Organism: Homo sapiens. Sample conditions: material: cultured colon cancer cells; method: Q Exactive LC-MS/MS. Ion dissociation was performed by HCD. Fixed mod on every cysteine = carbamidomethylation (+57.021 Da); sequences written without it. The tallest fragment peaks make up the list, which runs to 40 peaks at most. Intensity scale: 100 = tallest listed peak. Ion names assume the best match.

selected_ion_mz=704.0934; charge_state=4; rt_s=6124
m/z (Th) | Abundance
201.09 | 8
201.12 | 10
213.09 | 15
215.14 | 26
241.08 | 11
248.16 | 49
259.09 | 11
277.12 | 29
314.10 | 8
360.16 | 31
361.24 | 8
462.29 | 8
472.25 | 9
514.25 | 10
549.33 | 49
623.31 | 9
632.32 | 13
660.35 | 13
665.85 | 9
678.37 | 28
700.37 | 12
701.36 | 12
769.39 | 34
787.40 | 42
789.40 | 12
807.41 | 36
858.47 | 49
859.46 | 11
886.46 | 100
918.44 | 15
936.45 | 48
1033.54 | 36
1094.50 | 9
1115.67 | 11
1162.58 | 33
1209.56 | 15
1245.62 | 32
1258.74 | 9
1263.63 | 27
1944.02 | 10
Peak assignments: 201.09 is int(AE) | 201.12 is b2 | 215.14 is int(TL) | 241.08 is int(EE-H2O) | 248.16 is y2 | 259.09 is int(EE) | 277.12 is int(FE) | 361.24 is y3 | 462.29 is y4 | 472.25 is b4 | 549.33 is y5 | 623.31 is b11-H2O 2+ | 632.32 is b11 2+ | 660.35 is y6-H2O | 678.37 is y6 | 700.37 is b6 | 769.39 is b7-H2O | 787.40 is b7 | 789.40 is y7-H2O | 807.41 is y7 | 858.47 is a8 | 886.46 is b8 | 918.44 is y8-H2O | 936.45 is y8 | 1033.54 is b9 | 1162.58 is b10 | 1209.56 is y11 | 1245.62 is b11-H2O | 1263.63 is b11
Likeliest peptide: SLDRVESVFETLVEDSAEEESTLTK
Confidence: 0.99
Elemental formula: C119H193N29O49
Theoretical neutral mass: 2812.3502 Da
Error: -2.0 ppm
Matched intensity: 85%
Protein match: Hypoxia up-regulated protein 1 (HYOU1, Q9Y4L1)
Species: Homo sapiens
Observed mass: 2812.344 Da
Order not shown by the fragments: S1-L2, D3-R4, V5-E6, L12-E14, D15-A17, T24-K25